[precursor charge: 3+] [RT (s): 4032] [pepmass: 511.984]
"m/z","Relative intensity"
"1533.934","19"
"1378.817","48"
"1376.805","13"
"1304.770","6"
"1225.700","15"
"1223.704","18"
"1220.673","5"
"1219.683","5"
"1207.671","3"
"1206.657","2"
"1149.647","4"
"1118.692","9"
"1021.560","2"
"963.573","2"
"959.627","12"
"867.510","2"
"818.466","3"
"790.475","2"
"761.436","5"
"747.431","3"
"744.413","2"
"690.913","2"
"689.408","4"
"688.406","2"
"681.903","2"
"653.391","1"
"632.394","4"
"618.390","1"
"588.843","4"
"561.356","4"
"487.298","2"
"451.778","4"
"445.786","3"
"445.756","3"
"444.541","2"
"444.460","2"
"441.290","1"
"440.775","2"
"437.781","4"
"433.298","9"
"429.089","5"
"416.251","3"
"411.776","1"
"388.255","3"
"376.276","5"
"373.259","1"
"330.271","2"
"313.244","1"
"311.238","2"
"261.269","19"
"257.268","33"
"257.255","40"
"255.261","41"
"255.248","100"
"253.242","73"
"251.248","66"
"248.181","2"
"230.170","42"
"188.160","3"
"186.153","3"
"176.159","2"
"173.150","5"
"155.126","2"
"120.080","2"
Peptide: (tmt)-WK(tmt)EAQGK(tmt) (confidence 90%)
Elemental formula: C62[13C]12H119N14[15N]3O17
Monoisotopic mass: 1532.9283 Da
Intensity explained: 16%
Organism: Cyprinodon variegatus
Residues the ladder does not order: none
What each peak is: cleaved tag = 230.170, p = 1533.934, y2 = 433.298, y6 = 1118.692, y1 = 376.276, y5 = 761.436, b3^2 = 451.778, y4 = 632.394, y3 = 561.356, b1 = 416.251, a1 = 388.255, y5-17 = 744.413, b4^2 = 487.298

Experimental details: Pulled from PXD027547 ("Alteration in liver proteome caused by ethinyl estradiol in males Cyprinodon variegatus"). The origin of the sample is Cyprinodon variegatus. Experimental condition: run type: fraction series; material: liver; sex: male; TMT mix: 5 ethinyl estradiol 100 ng/L pools and 5 solvent control (DMSO) pools; time: 7 days exposure. The protein sample was treated with trypsin for digestion. What were the spectra measured on? LTQ Orbitrap Elite.